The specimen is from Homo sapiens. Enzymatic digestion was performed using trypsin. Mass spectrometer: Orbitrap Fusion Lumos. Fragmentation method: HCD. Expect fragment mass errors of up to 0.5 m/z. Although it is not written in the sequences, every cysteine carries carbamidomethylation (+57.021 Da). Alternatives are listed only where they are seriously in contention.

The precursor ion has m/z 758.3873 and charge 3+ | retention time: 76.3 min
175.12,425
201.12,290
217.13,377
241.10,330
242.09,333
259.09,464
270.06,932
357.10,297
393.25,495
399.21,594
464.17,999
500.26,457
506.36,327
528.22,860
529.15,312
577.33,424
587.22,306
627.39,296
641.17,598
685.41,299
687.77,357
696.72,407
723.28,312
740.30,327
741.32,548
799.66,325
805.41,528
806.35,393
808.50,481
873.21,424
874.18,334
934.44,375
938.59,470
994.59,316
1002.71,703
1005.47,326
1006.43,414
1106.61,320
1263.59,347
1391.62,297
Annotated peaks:
y1	175.12
a2	242.09
b2	270.06
y3	393.25
b3	399.21
y4	464.17
b4	528.22
b4 isotope	529.15
y5	577.33
b5	641.17
y12++	696.72
y7	805.41
y15++	873.21
y8	934.44
y17++	1002.71
y9	1005.47
y11	1263.59
y12	1391.62
Sequence: (fo)-LQEEIQLKEEAENNLAAFR, probability 0.90
Mods: formylation on the N-terminus; Calculated mass: 2272.1335 Da; Error: +2.9 ppm; Explained intensity: 54%; Cleavages seen: 13 of 18; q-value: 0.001